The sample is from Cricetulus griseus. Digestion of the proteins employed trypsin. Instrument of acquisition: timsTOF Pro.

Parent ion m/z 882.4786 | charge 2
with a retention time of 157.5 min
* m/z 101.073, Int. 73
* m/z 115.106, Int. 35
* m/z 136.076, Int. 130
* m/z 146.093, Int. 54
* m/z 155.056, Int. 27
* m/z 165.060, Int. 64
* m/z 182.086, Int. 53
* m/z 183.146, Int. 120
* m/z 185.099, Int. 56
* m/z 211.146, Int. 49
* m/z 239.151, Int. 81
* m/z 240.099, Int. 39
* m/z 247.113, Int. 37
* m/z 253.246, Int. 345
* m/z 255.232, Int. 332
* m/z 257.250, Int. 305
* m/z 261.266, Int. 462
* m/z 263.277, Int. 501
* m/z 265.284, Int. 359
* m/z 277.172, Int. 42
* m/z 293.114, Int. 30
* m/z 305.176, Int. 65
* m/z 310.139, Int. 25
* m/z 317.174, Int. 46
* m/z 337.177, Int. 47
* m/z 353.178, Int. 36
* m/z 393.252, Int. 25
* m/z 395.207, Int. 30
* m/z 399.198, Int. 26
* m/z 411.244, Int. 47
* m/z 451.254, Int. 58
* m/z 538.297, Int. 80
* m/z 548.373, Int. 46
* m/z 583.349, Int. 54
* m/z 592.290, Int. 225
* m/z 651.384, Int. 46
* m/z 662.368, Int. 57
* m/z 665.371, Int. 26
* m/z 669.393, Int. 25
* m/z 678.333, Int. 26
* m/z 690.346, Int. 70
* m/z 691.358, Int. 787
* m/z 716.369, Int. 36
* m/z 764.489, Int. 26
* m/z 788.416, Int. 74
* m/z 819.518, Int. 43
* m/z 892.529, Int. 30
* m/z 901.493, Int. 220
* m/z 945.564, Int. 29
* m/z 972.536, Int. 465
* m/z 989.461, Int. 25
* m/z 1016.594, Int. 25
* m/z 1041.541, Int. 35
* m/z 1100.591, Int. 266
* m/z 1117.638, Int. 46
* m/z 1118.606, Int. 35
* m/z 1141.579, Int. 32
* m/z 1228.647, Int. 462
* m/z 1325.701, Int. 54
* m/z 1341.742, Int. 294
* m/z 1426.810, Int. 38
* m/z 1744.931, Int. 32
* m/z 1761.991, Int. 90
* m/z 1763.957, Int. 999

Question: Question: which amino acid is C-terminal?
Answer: Tyrosine, Y.

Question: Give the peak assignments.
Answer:
310.14 → y2 +QY
592.29 → b3 +(tmtpro)-DGD
691.36 → b4 +V
788.42 → b5 +P
901.49 → b6 +L
972.54 → b7 +A
1100.59 → b8 +Q
1228.65 → b9 +Q
1341.74 → b10 +L
293.11 → y2-NH3
1763.96 → p
538.30 → PLAQQ internal
651.38 → PLAQQL internal
136.08 → imm. Y

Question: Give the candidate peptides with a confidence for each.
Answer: (tmtpro)-DGDVPLAQQLLQY (prob. 0.99)

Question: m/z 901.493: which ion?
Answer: At m/z 901.493: b6, corresponding to the first 6 residues (DGDVPL), charge 1+.

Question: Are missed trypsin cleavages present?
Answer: Zero missed sites.

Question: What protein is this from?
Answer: Aldehyde dehydrogenase family 16 member A1 (Aldh16a1, G3I000), residues 136 to 148.